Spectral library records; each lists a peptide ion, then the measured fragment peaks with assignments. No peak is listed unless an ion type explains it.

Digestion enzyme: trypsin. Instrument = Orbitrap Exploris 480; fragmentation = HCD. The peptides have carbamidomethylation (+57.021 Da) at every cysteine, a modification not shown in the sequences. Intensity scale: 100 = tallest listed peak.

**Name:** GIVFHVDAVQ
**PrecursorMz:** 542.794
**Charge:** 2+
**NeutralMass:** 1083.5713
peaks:
110.071, int 22 [Imm-H]
120.081, int 16 [Imm-F]
130.050, int 77 [y1-NH3]
143.118, int 26 [a2]
147.076, int 100 [y1]
171.113, int 9 [b2]
185.165, int 6 [int IV-CO]
209.140, int 2 [int HV-CO]
213.160, int 3 [int IV]
229.119, int 7 [y2-NH3]
237.135, int 4 [int HV]
246.145, int 7 [y2]
257.140, int 2 [int FH-CO]
270.182, int 6 [b3]
285.135, int 6 [int FH]
300.155, int 2 [y3-NH3]
352.162, int 6 [int HVD]
384.203, int 12 [int VFH]
423.198, int 7 [int HVDA]
483.271, int 2 [int VFHV]
499.226, int 5 [int FHVD]
526.313, int 10 [a5]
554.308, int 16 [b5]
625.383, int 5 [a6]
653.377, int 13 [b6]
750.388, int 3 [b7-H2O]
768.403, int 22 [b7]
811.446, int 10 [a8]
839.440, int 33 [b8]
910.514, int 4 [a9]
938.509, int 7 [b9]
Assignment confidence: 99%

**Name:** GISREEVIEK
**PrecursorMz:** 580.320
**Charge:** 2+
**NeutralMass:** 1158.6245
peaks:
129.102, int 55 [y1-H2O]
130.086, int 42 [y1-NH3]
143.118, int 18 [a2]
147.113, int 58 [y1]
171.113, int 4 [b2]
215.139, int 3 [int IE-CO]
240.135, int 16 [b3-H2O]
243.134, int 4 [int IE]
258.145, int 52 [b3]
276.156, int 32 [y2]
336.669, int 2 [b6++]
386.203, int 5 [b7++]
389.239, int 10 [y3]
488.307, int 4 [y4]
514.262, int 3 [int REEV]
543.290, int 3 [b5]
571.316, int 9 [precursor-H2O++]
644.340, int 5 [a6]
655.304, int 3 [b6-NH3]
672.331, int 52 [b6]
743.404, int 12 [a7]
754.377, int 2 [b7-NH3]
771.399, int 100 [b7]
856.488, int 41 [a8]
884.483, int 73 [b8]
972.502, int 4 [y8-NH3]
985.531, int 21 [a9]
989.525, int 5 [y8]
1013.525, int 55 [b9]
Assignment confidence: 99%